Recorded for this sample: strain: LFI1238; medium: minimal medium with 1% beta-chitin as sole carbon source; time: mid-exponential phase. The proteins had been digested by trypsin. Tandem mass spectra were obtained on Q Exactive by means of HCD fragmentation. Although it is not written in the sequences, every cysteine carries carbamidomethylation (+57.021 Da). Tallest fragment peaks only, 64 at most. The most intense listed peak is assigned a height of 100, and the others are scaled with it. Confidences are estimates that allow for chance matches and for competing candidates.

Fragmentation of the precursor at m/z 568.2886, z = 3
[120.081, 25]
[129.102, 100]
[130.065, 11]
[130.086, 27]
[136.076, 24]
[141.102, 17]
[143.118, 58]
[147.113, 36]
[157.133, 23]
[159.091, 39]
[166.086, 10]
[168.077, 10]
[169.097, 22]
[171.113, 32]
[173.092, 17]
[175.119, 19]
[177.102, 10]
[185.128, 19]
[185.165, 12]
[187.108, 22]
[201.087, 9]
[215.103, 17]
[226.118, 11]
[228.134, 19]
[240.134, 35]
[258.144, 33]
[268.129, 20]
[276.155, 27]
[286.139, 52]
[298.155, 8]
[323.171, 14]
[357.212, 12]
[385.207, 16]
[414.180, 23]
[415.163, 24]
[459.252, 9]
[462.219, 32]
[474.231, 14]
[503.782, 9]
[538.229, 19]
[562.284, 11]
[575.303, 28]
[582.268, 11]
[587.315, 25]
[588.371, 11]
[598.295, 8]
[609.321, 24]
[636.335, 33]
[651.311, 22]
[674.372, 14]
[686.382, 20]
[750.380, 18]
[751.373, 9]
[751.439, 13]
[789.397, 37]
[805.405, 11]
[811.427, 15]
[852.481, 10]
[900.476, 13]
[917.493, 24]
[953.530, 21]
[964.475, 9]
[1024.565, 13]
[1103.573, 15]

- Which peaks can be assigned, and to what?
  147.113 y1, 276.155 y2, 462.219 y4, 575.303 y5, 674.372 y6, 789.397 y7, 917.493 y8, 459.252 y8++, 1103.573 y9, 636.335 y11++, 129.102 y1-H2O, 130.086 y1-NH3, 258.144 y2-H2O, 750.380 y13-H2O++, 168.077 b2-H2O, 268.129 b3-NH3, 414.180 b4-H2O, 415.163 b4-NH3, 582.268 b6-H2O, 562.284 prec-H2O+++, 598.295 internal PAWKD, 159.091 imm(W)

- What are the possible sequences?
  1. QGVM[Oxidation]PAWKDVLGEEK, 99%
Apparently also in the isolation window: GIDVVLSEM[Oxidation]R (2+, m/z 567.80): 171.113 b2, 175.119 y1, 286.139 b3, 385.207 b4, 538.229 y4, 651.311 y5, 964.475 y8